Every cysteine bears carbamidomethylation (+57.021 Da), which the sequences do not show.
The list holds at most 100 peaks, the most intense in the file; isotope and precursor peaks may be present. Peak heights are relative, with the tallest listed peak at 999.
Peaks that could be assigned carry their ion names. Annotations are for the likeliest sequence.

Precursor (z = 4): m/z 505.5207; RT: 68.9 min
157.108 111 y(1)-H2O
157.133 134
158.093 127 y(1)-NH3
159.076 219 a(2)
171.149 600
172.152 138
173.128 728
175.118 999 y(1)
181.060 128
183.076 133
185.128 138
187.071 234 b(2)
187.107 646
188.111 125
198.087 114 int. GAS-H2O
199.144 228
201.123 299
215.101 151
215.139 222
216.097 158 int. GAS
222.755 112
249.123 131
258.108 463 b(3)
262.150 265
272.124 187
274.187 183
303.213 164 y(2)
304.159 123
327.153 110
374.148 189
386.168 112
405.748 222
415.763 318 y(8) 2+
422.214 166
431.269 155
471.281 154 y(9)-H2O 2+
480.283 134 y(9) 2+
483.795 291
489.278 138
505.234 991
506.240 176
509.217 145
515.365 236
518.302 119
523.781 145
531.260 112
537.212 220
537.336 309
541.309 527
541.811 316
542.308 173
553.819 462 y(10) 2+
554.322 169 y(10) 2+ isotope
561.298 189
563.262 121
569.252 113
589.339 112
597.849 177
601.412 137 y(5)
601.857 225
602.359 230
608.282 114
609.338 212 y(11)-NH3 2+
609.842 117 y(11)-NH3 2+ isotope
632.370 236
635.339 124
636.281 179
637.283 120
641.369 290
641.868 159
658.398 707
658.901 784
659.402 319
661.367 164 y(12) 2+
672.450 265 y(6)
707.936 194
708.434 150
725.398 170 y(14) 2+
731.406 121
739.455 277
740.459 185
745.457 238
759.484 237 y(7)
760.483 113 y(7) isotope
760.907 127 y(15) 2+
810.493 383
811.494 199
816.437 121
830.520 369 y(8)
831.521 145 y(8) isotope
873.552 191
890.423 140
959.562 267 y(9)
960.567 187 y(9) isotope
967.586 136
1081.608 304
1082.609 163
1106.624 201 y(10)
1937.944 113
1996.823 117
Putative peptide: ADALQAGASQFEASAGKLKR
Chance of being right: 0.99
Chemical formula: C86H143N27O29
Precursor error: -0.4 ppm
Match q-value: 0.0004
Protein match: Synaptobrevin (P47194)
Residues: 76-95
Measured neutral mass: 2018.054 Da

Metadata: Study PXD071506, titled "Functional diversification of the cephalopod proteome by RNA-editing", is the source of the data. Organisms in this study: Homo sapiens and Doryteuthis pealeii. Protein digestion was performed with trypsin. Fragmentation was carried out by HCD, with Orbitrap Exploris 480 as the instrument.